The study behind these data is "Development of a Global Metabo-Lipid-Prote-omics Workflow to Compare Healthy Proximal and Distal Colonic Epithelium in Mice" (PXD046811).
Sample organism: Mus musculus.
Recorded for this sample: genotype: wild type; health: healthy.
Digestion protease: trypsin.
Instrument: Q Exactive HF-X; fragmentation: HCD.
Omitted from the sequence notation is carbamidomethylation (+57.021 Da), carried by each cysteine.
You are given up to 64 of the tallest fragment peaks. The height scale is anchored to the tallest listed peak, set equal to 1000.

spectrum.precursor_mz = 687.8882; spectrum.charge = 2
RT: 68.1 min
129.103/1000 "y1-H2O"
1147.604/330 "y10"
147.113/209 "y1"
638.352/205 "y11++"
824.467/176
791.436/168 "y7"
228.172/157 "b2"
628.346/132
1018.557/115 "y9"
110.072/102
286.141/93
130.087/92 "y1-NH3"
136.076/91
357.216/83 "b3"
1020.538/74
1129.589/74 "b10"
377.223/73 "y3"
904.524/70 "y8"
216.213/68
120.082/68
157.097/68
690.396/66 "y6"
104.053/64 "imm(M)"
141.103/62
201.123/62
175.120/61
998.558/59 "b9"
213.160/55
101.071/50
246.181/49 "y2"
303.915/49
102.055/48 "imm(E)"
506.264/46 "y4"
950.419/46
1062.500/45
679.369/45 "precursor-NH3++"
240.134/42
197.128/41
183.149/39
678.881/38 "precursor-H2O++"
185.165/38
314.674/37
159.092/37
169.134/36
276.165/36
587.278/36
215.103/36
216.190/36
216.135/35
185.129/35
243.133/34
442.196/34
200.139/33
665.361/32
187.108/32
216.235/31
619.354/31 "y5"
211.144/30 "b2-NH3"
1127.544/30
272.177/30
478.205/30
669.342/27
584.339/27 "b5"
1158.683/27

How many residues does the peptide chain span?
Peptide length = 12 residues.

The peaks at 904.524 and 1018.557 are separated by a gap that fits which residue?
Gap 114.033: asparagine (N), residue mass 114.043.

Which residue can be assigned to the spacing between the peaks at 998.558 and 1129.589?
Between the peaks lies a gap of 131.031, matching methionine (M), for which the residue mass is 131.040.

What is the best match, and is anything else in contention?
VKENLTALEMVK - high

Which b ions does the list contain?
b2, b3, b5, b9 and b10.

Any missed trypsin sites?
1; cleavage was missed after K2.

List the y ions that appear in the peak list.
y1, y2, y3, y4, y5, y6, y7, y8, y9, y10 and y11.